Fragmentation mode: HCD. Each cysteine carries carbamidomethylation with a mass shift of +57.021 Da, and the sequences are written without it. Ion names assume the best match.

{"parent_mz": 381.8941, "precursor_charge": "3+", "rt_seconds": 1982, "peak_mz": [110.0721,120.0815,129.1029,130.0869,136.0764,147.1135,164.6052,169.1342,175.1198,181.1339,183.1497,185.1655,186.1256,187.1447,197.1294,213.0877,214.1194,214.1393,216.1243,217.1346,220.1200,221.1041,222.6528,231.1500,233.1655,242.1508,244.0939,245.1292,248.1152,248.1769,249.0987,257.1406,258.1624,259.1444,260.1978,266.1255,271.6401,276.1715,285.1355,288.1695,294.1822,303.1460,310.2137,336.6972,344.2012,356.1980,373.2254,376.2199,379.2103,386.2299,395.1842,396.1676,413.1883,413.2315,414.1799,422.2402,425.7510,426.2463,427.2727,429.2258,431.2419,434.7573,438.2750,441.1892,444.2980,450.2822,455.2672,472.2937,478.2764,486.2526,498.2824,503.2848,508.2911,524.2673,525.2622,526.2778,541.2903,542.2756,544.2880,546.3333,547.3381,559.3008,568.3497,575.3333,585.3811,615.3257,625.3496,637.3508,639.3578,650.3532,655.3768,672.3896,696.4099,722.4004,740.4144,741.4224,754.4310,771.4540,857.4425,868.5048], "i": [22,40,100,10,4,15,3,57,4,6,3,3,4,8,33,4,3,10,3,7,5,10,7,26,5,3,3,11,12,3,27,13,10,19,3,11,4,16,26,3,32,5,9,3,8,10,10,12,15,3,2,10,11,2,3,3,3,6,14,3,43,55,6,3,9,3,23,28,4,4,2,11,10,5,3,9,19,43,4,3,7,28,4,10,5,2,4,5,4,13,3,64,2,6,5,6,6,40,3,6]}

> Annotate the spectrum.
110.0721: immonium H, 120.0815: immonium F, 129.1029: y1-H2O, 130.0869: y1-NH3, 147.1135: y1, 169.1342: internal PV-CO, 197.1294: internal PV, 216.1243: y3++, 217.1346: internal FP-CO, 242.1508: internal IQ, 245.1292: internal FP, 248.1769: a2, 257.1406: internal HF-CO, 258.1624: b2-H2O, 259.1444: b2-NH3, 266.1255: internal QH, 271.6401: y4-NH3++, 276.1715: b2, 285.1355: internal HF, 294.1822: y2, 310.2137: internal PVI, 336.6972: y5++, 344.2012: internal FPV, 356.1980: b3-NH3, 373.2254: b3, 376.2199: parent-NH3+++, 379.2103: internal IQH, 386.2299: y6++, 413.2315: y3-H2O, 425.7510: b7++, 426.2463: y7-NH3++, 431.2419: y3, 434.7573: y7++, 438.2750: internal PVIQ, 444.2980: a4, 455.2672: b4-NH3, 472.2937: b4, 478.2764: internal VIQH, 508.2911: y8++, 526.2778: internal IQHF, 541.2903: y4-H2O, 542.2756: y4-NH3, 559.3008: y4, 568.3497: b5-NH3, 575.3333: internal PVIQH, 585.3811: b5, 672.3896: y5, 696.4099: b6-NH3, 722.4004: internal PVIQHF, 754.4310: y6-NH3, 771.4540: y6, 868.5048: y7

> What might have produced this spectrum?
KFPVIQHFK, 0.99

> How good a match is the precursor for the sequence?
The theoretical value, m/z 381.8940, yields a relative error of +0.4 ppm.

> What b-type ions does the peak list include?
b2, b3, b4, b5 and b7.